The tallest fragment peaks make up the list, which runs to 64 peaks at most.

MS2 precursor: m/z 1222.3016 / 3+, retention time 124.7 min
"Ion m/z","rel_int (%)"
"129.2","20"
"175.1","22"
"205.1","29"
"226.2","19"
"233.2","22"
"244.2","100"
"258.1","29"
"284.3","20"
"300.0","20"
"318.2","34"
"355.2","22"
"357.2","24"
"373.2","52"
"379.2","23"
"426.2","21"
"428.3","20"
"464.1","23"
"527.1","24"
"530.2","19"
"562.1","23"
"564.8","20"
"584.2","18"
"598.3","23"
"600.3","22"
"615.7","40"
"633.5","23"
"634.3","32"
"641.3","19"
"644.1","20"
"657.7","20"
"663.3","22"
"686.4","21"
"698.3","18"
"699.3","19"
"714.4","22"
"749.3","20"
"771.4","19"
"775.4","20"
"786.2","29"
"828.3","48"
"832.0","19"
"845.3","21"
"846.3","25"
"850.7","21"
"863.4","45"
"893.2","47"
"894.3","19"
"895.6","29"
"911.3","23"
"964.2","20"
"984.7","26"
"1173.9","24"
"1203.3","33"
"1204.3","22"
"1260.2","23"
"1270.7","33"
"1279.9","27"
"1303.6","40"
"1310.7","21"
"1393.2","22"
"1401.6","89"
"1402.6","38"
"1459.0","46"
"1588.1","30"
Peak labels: {"y1-H2O+": 129.2, "b2+": 205.1, "y2-H2O+": 226.2, "y2+": 244.2, "b3+": 318.2, "y3+": 357.2, "y5-NH3+": 598.3, "y12++": 714.4, "b8+": 749.3, "y13++": 771.4, "b9-NH3+": 846.3, "b9+": 863.4, "y16++": 893.2, "y21++": 1203.3, "y23++": 1303.6, "y25++": 1401.6}
Plausible peptides:
  FGLSSGLSNPVSLTPFQFGVSNLGQEEKKEELPK as its M+1 isotope	0.35
  FGLSSGLSNPVSLTPFQFGVSN[Deamidated]LGQEEKKEELPK	0.30
  FGLSSGLSNPVSLTPFQ[Deamidated]FGVSNLGQEEKKEELPK	0.15
Precursor neutral mass: 3663.883 Da (M+1 peak)

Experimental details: Digestion of the proteins employed trypsin. Fragmentation was done with HCD. Fragment tolerance: 0.5 m/z.